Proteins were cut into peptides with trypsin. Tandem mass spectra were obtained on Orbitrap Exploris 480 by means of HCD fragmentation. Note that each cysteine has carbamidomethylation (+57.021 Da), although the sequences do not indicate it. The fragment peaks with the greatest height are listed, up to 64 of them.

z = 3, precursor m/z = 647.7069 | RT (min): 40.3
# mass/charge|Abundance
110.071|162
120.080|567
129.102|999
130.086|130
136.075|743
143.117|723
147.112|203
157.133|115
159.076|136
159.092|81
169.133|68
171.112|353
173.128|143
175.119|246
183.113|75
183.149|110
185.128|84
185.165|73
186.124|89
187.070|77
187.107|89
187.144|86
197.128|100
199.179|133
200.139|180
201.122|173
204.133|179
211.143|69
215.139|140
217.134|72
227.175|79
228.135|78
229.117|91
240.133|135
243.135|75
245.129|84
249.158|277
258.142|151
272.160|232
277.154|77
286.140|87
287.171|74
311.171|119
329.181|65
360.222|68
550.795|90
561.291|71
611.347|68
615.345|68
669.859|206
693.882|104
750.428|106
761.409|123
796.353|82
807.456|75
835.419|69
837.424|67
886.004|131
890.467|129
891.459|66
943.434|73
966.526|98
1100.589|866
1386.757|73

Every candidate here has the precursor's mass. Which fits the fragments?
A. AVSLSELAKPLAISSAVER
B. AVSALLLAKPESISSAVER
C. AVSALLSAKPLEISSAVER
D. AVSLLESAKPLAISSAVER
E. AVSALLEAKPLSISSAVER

Answer: C, AVSALLSAKPLEISSAVER. Matched fragment ions of the b and y series: 6 for A, 10 for B, 13 for C, 6 for D and 10 for E.

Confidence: firm, 99%
Fragment annotation: 143.12 a2, 171.11 b2, 175.12 y1, 240.13 b3-H2O, 258.14 b3, 272.16 int. SAL, 287.17 int. SAK, 311.17 b4-H2O, 329.18 b4, 550.80 y10 2+, 561.29 y5, 693.88 y13 2+, 750.43 y14 2+, 761.41 y7, 886.00 y17 2+, 890.47 y8, 1100.59 y10, 1386.76 y13